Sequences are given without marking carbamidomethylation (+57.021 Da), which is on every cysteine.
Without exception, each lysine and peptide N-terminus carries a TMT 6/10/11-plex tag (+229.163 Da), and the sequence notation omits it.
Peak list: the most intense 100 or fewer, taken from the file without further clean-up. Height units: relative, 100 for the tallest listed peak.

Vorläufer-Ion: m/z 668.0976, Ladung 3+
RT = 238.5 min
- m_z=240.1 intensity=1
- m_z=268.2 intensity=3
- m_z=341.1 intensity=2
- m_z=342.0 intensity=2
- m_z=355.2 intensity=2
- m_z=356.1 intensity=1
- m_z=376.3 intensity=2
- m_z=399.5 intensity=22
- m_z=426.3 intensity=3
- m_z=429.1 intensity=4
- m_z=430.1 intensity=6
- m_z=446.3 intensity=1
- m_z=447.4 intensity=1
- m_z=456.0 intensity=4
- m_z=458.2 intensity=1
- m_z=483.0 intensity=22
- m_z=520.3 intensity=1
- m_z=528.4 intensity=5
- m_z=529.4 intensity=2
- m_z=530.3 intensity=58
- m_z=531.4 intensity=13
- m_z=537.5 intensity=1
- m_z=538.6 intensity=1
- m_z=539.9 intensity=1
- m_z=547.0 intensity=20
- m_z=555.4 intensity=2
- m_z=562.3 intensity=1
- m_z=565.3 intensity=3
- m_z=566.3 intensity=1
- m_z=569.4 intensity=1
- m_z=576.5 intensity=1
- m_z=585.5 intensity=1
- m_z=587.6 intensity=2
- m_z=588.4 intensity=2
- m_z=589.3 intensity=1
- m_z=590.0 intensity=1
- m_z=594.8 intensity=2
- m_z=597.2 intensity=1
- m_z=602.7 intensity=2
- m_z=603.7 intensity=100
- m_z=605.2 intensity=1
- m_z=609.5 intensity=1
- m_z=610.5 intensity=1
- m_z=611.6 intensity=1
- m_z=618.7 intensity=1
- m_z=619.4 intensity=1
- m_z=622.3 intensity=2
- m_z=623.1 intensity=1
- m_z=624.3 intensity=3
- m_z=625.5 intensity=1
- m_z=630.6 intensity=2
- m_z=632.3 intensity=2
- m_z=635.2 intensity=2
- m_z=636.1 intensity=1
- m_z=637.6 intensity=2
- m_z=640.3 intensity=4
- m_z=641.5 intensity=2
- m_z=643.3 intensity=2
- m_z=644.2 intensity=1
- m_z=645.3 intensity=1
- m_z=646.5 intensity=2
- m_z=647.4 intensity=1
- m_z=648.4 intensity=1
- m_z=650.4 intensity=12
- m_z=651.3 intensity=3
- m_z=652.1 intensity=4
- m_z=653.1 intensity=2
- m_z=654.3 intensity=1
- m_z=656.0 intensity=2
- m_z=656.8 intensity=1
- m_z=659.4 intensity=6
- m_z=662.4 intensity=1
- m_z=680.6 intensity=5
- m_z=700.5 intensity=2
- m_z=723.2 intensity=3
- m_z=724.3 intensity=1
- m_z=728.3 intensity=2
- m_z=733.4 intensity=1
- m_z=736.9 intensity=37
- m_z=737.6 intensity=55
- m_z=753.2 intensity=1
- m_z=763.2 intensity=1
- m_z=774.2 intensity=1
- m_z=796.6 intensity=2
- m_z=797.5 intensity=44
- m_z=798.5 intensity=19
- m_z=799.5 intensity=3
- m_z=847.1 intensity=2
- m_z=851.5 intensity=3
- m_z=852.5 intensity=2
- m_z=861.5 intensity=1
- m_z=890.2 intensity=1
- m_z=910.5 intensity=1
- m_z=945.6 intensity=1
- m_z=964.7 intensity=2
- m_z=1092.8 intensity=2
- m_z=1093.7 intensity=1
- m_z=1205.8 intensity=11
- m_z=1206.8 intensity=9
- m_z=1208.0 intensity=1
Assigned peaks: 530.3: y_3, 797.5: y_6, 399.5: y_6^2, 456.0: y_7^2, 528.4: b_3, 851.5: b_6, 426.3: b_6^2, 483.0: b_7^2, 1092.8: b_8, 547.0: b_8^2, 1205.8: b_9, 603.7: b_9^2, 652.1: b_10^2, 736.9: b_12^2, 529.4: b_3 M+1, 531.4: y_3 M+1, 798.5: y_6 M+1, 852.5: b_6 M+1, 1093.7: b_8 M+1, 1206.8: b_9 M+1
Best match: NAIPILLQIPGLPGK
ID confidence: 99%
Modified residues: only the fixed ones
Elemental formula: C89[13C]8H166N20[15N]2O22
Theoretical neutral mass: 2001.2756 Da
Precursor error: -2.3 ppm
Share of listed intensity explained: 65%
Bond coverage: 7 of 14
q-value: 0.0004
Precursor neutral mass: 2001.271 Da
Cleavage: one end was not made by the enzyme
Order not shown by the fragments: N1-I3, P4-L6, G11-L12, P13-K15

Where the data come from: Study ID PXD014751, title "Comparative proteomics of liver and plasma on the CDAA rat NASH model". Sample source (organism): Rattus norvegicus. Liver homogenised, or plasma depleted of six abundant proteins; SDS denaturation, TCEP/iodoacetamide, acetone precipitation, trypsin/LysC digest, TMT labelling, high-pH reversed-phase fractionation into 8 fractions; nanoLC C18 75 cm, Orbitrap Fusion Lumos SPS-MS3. The sample: strain: Han Wistar (RjHan:WI); time: 12 weeks on diet; diet: CDAA and CSAA animals mixed in one TMT plex. Proteolysis was carried out with trypsin. Fragmentation: CID; instrument: Orbitrap Fusion Lumos. Fragment masses are of low resolution, good to about 0.5 m/z.